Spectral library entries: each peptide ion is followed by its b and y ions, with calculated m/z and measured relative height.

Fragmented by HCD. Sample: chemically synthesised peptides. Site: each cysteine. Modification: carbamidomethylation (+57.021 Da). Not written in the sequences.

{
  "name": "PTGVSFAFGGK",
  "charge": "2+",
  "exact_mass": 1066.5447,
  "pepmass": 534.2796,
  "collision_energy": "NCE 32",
  "Mz": [147.11, 199.11, 204.13, 240.13, 256.13, 261.16, 355.20, 408.22, 442.23, 479.26, 485.75, 589.30, 626.33, 660.34, 713.36, 807.40, 812.43, 869.45, 970.50],
  "h": [72, 366, 80, 15, 236, 305, 123, 392, 54, 344, 6, 17, 265, 29, 729, 15, 149, 964, 1000],
  "ann": ["y_1", "b_2", "y_2", "y_5(2+)", "b_3", "y_3", "b_4", "y_4", "b_5", "y_5", "y_10(2+)", "b_6", "y_6", "b_7", "y_7", "b_8", "y_8", "y_9", "y_10"]
}

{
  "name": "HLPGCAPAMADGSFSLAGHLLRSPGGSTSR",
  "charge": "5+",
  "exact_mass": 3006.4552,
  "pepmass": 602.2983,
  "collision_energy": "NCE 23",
  "Mz": [175.12, 251.15, 283.13, 318.65, 367.18, 402.69, 405.22, 423.23, 468.21, 503.61, 503.73, 509.28, 532.63, 565.26, 565.82, 581.65, 610.66, 629.67, 634.35, 636.29, 661.33, 662.86, 668.01, 691.69, 698.38, 735.37, 754.92, 759.05, 791.40, 798.43, 804.38, 871.97, 935.42, 944.00, 1001.51, 1037.03],
  "h": [35, 152, 151, 259, 346, 330, 28, 21, 148, 32, 114, 44, 61, 292, 24, 105, 87, 480, 52, 1000, 35, 170, 850, 939, 148, 628, 76, 219, 705, 122, 422, 58, 94, 55, 69, 44],
  "ann": ["y_1", "b_2", "b_5(2+)", "b_6(2+)", "b_7(2+)", "b_8(2+)", "b_4", "y_12(3+)", "b_9(2+)", "y_15(3+)", "b_10(2+)", "y_10(2+)", "y_16(3+)", "b_5", "y_11(2+)", "y_17(3+)", "y_18(3+)", "y_19(3+)", "y_12(2+)", "b_6", "y_7", "y_13(2+)", "y_20(3+)", "y_21(3+)", "y_14(2+)", "y_22(3+)", "y_15(2+)", "y_23(3+)", "y_24(3+)", "y_16(2+)", "b_8", "y_17(2+)", "b_9", "y_19(2+)", "y_20(2+)", "y_21(2+)"]
}

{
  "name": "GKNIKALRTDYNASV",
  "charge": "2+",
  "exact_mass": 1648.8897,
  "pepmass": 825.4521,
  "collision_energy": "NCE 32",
  "Mz": [118.09, 186.12, 205.12, 276.16, 300.17, 413.25, 541.35, 549.32, 612.38, 630.86, 687.88, 723.40, 725.47, 732.89, 766.91, 796.94, 881.57, 925.44, 1038.52, 1097.64, 1109.56, 1237.65, 1260.71, 1350.74, 1374.75, 1445.79, 1464.78],
  "h": [36, 601, 271, 54, 479, 336, 91, 240, 98, 153, 739, 1000, 70, 183, 555, 45, 109, 157, 258, 251, 845, 725, 99, 249, 102, 51, 98],
  "ann": ["y_1", "b_2", "y_2", "y_3", "b_3", "b_4", "b_5", "b_10(2+)", "b_6", "b_11(2+)", "b_12(2+)", "b_13(2+)", "b_7", "y_13(2+)", "b_14(2+)", "y_14(2+)", "b_8", "y_8", "y_9", "b_10", "y_10", "y_11", "b_11", "y_12", "b_12", "b_13", "y_13"]
}

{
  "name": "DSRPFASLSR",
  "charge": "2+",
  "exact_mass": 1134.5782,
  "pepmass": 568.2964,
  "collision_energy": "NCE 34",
  "Mz": [175.12, 203.07, 262.15, 337.67, 359.17, 375.24, 381.18, 389.22, 462.27, 467.27, 481.24, 510.78, 533.30, 603.29, 674.33, 680.37, 761.36, 777.43, 874.44, 961.47],
  "h": [98, 21, 11, 1, 97, 7, 6, 63, 21, 23, 6, 1000, 32, 5, 12, 24, 24, 193, 18, 18],
  "ann": ["y_1", "b_2", "y_2", "b_6(2+)", "b_3", "y_3", "b_7(2+)", "y_7(2+)", "y_4", "y_8(2+)", "b_9(2+)", "y_9(2+)", "y_5", "b_5", "b_6", "y_6", "b_7", "y_7", "b_8", "b_9"]
}

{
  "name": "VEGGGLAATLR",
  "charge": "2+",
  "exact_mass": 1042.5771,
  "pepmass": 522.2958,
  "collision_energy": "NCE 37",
  "Mz": [175.12, 229.12, 286.14, 288.20, 389.25, 460.29, 531.32, 644.41, 701.43, 758.45, 815.47, 944.52],
  "h": [160, 163, 20, 105, 47, 147, 308, 75, 87, 115, 1000, 252],
  "ann": ["y_1", "b_2", "b_3", "y_2", "y_3", "y_4", "y_5", "y_6", "y_7", "y_8", "y_9", "y_10"]
}

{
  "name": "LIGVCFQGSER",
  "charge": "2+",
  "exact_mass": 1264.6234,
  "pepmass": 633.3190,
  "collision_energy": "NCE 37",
  "Mz": [175.12, 227.18, 284.20, 304.16, 391.19, 442.19, 448.22, 576.27, 723.34, 818.42, 883.37, 982.44, 1039.46, 1152.55],
  "h": [229, 258, 281, 26, 37, 35, 214, 206, 344, 21, 630, 85, 1000, 54],
  "ann": ["y_1", "b_2", "b_3", "y_2", "y_3", "y_7(2+)", "y_4", "y_5", "y_6", "b_7", "y_7", "y_8", "y_9", "y_10"]
}

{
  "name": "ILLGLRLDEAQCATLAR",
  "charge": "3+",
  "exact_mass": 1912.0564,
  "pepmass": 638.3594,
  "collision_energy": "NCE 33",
  "Mz": [175.12, 227.18, 246.16, 346.18, 359.24, 397.28, 460.29, 510.25, 531.32, 624.31, 666.47, 691.36, 702.36, 758.90, 787.41, 819.41, 843.95, 890.45, 894.58, 900.49, 1019.49, 1023.62, 1094.66, 1134.52, 1222.72, 1247.60],
  "h": [96, 181, 22, 15, 24, 7, 64, 5, 102, 20, 6, 167, 26, 40, 315, 94, 1000, 34, 17, 255, 51, 34, 41, 17, 24, 25],
  "ann": ["y_1", "b_2", "y_2", "y_6(2+)", "y_3", "b_4", "y_4", "y_9(2+)", "y_5", "y_11(2+)", "b_6", "y_6", "y_12(2+)", "y_13(2+)", "y_14(2+)", "y_7", "y_15(2+)", "y_8", "b_8", "y_16(2+)", "y_9", "b_9", "b_10", "y_10", "b_11", "y_11"]
}

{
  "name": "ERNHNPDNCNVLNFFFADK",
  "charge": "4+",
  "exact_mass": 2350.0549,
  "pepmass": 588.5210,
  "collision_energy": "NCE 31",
  "Mz": [147.11, 262.14, 326.15, 333.18, 480.25, 489.21, 537.25, 569.23, 626.25, 651.30, 651.30, 675.78, 732.33, 774.38, 789.35, 863.38, 888.43, 1001.51],
  "h": [141, 67, 59, 159, 177, 185, 62, 217, 1000, 130, 130, 490, 61, 198, 123, 70, 471, 182],
  "ann": ["y_1", "y_2", "b_5(2+)", "y_3", "y_4", "b_8(2+)", "b_4", "b_9(2+)", "b_10(2+)", "b_5", "y_16(3+)", "b_11(2+)", "b_12(2+)", "y_6", "b_13(2+)", "b_7", "y_7", "y_8"]
}

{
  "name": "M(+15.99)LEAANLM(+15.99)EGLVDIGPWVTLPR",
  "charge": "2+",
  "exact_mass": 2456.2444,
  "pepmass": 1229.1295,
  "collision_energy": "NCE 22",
  "Mz": [175.12, 272.17, 385.26, 390.17, 461.21, 486.30, 532.24, 646.29, 759.37, 868.50, 906.41, 925.53, 1034.55, 1038.61, 1153.64, 1205.55, 1252.70, 1304.62, 1419.65, 1422.81, 1532.73, 1551.85, 1589.76, 1698.89, 1926.02, 1971.96],
  "h": [26, 541, 181, 48, 35, 323, 106, 54, 143, 215, 47, 1000, 116, 190, 659, 191, 247, 327, 126, 184, 445, 169, 131, 168, 124, 55],
  "ann": ["y_1", "y_2", "y_3", "b_3", "b_4", "y_4", "b_5", "b_6", "b_7", "y_7", "b_8", "y_8", "y_19(2+)", "y_9", "y_10", "b_11", "y_11", "b_12", "b_13", "y_13", "b_14", "y_14", "b_15", "y_15", "y_17", "b_18"]
}

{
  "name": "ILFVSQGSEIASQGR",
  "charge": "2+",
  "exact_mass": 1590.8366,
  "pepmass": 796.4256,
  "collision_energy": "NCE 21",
  "Mz": [175.12, 227.18, 232.14, 360.20, 374.24, 447.23, 473.31, 516.76, 518.27, 560.27, 560.34, 609.81, 631.35, 683.34, 688.40, 739.88, 745.42, 760.39, 832.46, 847.43, 904.45, 961.50, 1032.51, 1074.58, 1119.54, 1145.62, 1218.61, 1232.65, 1360.71, 1365.68, 1417.73, 1478.76],
  "h": [42, 401, 217, 91, 684, 480, 415, 23, 493, 98, 112, 125, 261, 957, 232, 94, 105, 162, 57, 234, 803, 129, 364, 182, 1000, 166, 294, 35, 39, 190, 15, 8],
  "ann": ["y_1", "b_2", "y_2", "y_3", "b_3", "y_4", "b_4", "y_10(2+)", "y_5", "y_11(2+)", "b_5", "y_12(2+)", "y_6", "y_13(2+)", "b_6", "y_14(2+)", "b_7", "y_7", "b_8", "y_8", "y_9", "b_9", "y_10", "b_10", "y_11", "b_11", "y_12", "b_12", "b_13", "y_13", "b_14", "y_14"]
}

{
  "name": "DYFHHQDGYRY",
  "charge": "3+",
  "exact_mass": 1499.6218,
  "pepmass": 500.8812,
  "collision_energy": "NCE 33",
  "Mz": [182.08, 279.10, 279.64, 337.15, 338.18, 350.65, 401.18, 414.67, 469.71, 472.19, 538.24, 558.27, 563.22, 611.77, 673.29, 693.30, 700.28, 801.35, 828.34, 938.41, 1075.47],
  "h": [76, 218, 16, 13, 114, 23, 18, 48, 997, 41, 1000, 796, 87, 677, 543, 62, 57, 669, 13, 863, 20],
  "ann": ["y_1", "b_2", "y_4(2+)", "y_5(2+)", "y_2", "b_5(2+)", "y_6(2+)", "b_6(2+)", "y_7(2+)", "b_7(2+)", "y_8(2+)", "y_4", "b_4", "y_9(2+)", "y_5", "y_10(2+)", "b_5", "y_6", "b_6", "y_7", "y_8"]
}

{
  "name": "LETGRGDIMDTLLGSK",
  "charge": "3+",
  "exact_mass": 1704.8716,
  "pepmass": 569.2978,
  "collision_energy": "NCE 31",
  "Mz": [147.11, 234.14, 243.13, 291.17, 344.18, 365.18, 404.25, 421.72, 432.73, 517.33, 557.30, 595.28, 618.38, 681.86, 729.35, 732.38, 733.41, 796.90, 842.44, 864.45, 973.48, 1088.50, 1189.55],
  "h": [70, 51, 223, 133, 11, 24, 110, 12, 13, 47, 26, 9, 130, 74, 125, 1000, 415, 447, 126, 86, 15, 11, 10],
  "ann": ["y_1", "y_2", "b_2", "y_3", "b_3", "b_7(2+)", "y_4", "b_8(2+)", "y_8(2+)", "y_5", "b_5", "b_11(2+)", "y_6", "y_13(2+)", "b_7", "y_14(2+)", "y_7", "y_15(2+)", "b_8", "y_8", "b_9", "b_10", "b_11"]
}